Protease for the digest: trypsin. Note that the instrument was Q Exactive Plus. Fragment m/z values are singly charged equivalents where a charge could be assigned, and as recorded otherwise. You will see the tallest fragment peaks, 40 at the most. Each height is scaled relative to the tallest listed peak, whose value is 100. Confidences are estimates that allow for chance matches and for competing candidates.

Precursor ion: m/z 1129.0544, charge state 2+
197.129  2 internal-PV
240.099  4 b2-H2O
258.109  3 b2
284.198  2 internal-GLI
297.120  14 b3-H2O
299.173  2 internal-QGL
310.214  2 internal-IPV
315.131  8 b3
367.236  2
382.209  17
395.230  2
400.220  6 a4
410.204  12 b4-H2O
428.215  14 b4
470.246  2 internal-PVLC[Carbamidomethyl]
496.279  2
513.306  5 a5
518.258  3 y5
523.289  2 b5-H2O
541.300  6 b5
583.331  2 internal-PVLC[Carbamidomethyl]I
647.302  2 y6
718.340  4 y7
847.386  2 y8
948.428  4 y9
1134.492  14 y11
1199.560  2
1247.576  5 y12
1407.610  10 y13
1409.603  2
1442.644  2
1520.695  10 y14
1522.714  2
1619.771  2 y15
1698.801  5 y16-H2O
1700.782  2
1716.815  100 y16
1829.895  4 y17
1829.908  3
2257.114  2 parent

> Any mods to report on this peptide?
Yes - carbamidomethylation on C9.

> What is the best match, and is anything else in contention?
1. EQGLIPVLC[Carbamidomethyl]IGETEAENEAGK (0.99)

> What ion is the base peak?
mz=1716.815; ion=y16; description=the last 16 residues (PVLCIGETEAENEAGK), charge 1+

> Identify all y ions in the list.
y5, y6, y7, y8, y9, y11, y12, y13, y14, y15, y16 and y17.

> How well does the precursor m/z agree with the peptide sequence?
Theoretical m/z 1129.0545; mass error -0.1 ppm.